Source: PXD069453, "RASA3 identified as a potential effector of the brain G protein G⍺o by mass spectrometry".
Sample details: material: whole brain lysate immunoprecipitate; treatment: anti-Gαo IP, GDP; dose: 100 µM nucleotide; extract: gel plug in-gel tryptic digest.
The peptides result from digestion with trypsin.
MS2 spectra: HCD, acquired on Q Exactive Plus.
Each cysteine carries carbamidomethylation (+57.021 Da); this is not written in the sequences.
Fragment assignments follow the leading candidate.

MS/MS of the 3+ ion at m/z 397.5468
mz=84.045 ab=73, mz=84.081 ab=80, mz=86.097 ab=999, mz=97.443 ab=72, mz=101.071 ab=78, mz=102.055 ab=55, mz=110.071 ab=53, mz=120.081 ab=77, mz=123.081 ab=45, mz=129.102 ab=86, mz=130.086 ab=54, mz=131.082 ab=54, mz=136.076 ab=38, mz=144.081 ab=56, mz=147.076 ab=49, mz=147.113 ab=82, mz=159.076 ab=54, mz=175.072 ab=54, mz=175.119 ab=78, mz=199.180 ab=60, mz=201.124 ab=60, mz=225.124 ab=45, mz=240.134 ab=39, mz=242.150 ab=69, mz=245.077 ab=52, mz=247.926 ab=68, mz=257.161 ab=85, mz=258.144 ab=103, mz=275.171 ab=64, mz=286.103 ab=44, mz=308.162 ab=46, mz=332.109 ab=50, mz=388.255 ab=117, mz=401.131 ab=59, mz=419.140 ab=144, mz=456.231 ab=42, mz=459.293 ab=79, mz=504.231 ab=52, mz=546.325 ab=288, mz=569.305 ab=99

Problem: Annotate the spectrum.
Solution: 147.113 is y1 +K, 275.171 is y2 +Q, 388.255 is y3 +L, 459.293 is y4 +A, 546.325 is y5 +S, 175.072 is b2 +SS, 419.140 is b4 +ED, 129.102 is y1-H2O, 130.086 is y1-NH3, 257.161 is y2-H2O, 258.144 is y2-NH3, 286.103 is b3-H2O, 401.131 is b4-H2O, 147.076 is a2, 131.082 is int(SA-CO), 159.076 is int(SA), 201.124 is int(LS), 242.150 is int(LQ), 245.077 is int(ED), 332.109 is int(SED), 84.045 is imm E-H2O, 84.081 is imm K-NH3, 86.097 is imm L/I, 101.071 is imm Q, 102.055 is imm E

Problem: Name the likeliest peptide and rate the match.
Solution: SSEDLLSALQK
Probability: 0.99

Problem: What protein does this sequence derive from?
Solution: Unconventional myosin-VI (Myo6, Q64331), residues 905 to 915.

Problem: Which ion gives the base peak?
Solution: The annotation at m/z 86.097 is imm L/I, which stands for the immonium ion of leucine or isoleucine.

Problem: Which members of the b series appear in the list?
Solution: b2 and b4.